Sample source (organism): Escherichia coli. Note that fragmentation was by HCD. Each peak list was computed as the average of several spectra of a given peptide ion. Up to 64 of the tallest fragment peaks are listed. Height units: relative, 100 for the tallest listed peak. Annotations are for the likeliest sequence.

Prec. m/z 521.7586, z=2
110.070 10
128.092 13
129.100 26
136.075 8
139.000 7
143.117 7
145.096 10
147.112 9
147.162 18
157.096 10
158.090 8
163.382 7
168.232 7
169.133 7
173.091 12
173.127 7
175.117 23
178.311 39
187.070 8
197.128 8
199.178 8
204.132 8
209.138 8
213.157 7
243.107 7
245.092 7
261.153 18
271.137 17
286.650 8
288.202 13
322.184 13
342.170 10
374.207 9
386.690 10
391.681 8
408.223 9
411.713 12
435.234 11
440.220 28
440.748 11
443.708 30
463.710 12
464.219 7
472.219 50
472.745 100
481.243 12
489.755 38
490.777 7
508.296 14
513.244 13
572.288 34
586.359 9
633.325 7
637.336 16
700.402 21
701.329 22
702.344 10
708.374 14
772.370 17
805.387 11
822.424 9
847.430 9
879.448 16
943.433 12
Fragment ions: 175.12 [y1], 288.20 [y2], 435.23 [y3], 572.29 [y4], 286.65 [y4(2+)], 701.33 [y5], 772.37 [y6], 386.69 [y6(2+)], 443.71 [y7(2+)], 943.43 [y8], 472.22 [y8(2+)], 157.10 [b2], 271.14 [b3], 342.17 [b4], 158.09 [y1-NH3], 508.30 [y4-CH4SO], 637.34 [y5-CH4SO], 708.37 [y6-CH4SO], 822.42 [y7-CH4SO], 411.71 [y7-CH4SO(2+)], 440.22 [y8-CH4SO(2+)], 463.71 [y8-NH3(2+)], 129.10 [a2], 489.76 [prec-CH4SO(2+)], 513.24 [prec-NH3(2+)], 243.11 [internal-GNA], 110.07 [imm. H], 464.22 [y8-NH3(2+) M+1], 702.34 [y5 M+1]
Leading candidate: VGNAEHM(ox)LR (99%)
PTMs: oxidation on M7 | Chemical formula: C42H71N15O14S | Explained intensity: 51% | Bond coverage: 8 of 8 | Stretches of unproven order: none